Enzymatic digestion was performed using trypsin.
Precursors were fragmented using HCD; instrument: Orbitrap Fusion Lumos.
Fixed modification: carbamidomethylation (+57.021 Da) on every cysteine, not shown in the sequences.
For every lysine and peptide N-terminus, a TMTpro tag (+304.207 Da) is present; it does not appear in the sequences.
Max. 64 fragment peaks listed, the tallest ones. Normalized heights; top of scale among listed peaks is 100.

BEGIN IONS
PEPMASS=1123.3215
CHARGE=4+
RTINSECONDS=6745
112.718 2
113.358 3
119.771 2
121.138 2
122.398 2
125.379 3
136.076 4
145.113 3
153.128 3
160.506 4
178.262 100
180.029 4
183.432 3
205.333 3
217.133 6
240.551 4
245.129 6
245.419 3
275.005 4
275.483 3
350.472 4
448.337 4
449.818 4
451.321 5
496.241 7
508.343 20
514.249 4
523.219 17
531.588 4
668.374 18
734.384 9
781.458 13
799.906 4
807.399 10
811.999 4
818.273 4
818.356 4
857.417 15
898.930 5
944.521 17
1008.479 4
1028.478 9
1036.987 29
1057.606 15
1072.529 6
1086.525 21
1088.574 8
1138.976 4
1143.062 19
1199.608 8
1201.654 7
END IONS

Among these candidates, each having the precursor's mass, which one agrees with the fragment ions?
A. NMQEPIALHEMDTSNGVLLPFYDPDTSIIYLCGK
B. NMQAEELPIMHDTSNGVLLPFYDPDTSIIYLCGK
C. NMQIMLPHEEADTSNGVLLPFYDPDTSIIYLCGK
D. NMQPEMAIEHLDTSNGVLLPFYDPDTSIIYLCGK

Selected: A, NMQEPIALHEMDTSNGVLLPFYDPDTSIIYLCGK.

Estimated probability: 99%
What each peak is:
451.321 y1
508.343 y2
668.374 y3
781.458 y4
944.521 y5
1057.606 y6
807.399 b4
1088.574 b7
1201.654 b8
734.384 b10(2+)
799.906 b11(2+)
857.417 b12(2+)
1008.479 b15(2+)
1036.987 b16(2+)
1086.525 b17(2+)
1143.062 b18(2+)
1199.608 b19(2+)
898.930 b13-H2O(2+)
1028.478 b16-NH3(2+)
217.133 int. PF-CO
245.129 int. PF
514.249 int. PDTSI
523.219 int. PFYD
136.076 imm. Y